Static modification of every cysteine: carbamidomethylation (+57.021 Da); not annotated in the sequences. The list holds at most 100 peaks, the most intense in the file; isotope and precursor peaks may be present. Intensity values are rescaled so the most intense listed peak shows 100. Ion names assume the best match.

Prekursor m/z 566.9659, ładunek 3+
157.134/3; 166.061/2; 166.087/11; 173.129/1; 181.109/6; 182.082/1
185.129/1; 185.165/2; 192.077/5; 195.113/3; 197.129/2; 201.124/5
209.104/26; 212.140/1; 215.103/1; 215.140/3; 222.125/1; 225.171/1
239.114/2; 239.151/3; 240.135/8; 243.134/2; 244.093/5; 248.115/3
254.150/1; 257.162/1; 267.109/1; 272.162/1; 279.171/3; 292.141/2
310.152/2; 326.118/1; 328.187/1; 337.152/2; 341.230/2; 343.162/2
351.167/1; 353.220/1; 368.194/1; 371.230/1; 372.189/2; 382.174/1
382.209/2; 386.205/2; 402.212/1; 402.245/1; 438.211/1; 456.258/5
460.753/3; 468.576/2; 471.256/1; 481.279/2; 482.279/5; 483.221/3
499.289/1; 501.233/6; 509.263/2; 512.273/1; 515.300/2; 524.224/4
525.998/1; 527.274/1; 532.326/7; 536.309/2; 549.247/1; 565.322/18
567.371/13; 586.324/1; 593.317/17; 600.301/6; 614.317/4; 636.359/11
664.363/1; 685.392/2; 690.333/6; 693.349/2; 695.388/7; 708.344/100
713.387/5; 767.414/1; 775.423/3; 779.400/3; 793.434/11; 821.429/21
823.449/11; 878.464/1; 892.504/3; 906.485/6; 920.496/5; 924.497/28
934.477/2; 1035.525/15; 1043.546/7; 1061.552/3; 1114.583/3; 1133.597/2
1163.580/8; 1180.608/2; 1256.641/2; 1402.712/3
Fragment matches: 166.087 is y1 +F, 279.171 is y2 +L, 536.309 is y4 +KE, 664.363 is y5 +Q, 779.400 is y6 +D, 878.464 is y7 +V, 185.129 is b2 +AI, 341.230 is b3 +R, 456.258 is b4 +D, 593.317 is b5 +H, 708.344 is b6 +D, 821.429 is b7 +I, 920.496 is b8 +V, 460.753 is b8++, 1035.525 is b9 +D, 1163.580 is b10 +Q, 767.414 is b13++ +KEL, 690.333 is b6-H2O, 402.212 is b7-H2O++, 509.263 is b9-H2O++, 1402.712 is b12-H2O, 157.134 is a2, 565.322 is a5, 793.434 is a7, 892.504 is a8, 215.103 is internal-VD, 215.140 is internal-EL-CO, 243.134 is internal-EL, 244.093 is internal-DQ, 257.162 is internal-QK, 328.187 is internal-DIV, 343.162 is internal-VDQ, 353.220 is internal-KEL-H2O, 368.194 is internal-QKE-H2O, 371.230 is internal-KEL, 372.189 is internal-DQK, 386.205 is internal-QKE, 471.256 is internal-VDQK, 499.289 is internal-QKEL, 501.233 is internal-DQKE, 524.224 is internal-RDHD
Candidate sequences:
1) AIRDHDIVDQKELF (99%)
Modifications: none
Formula: C75H119N21O24
Mass error: +1.3 ppm
Intensity explained: 55%
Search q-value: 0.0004
Protein's organism: Caenorhabditis elegans
Observed mass: 1697.876 Da

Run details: Sampled organism(s): Caenorhabditis elegans. Enzymatic digestion was performed using chymotrypsin.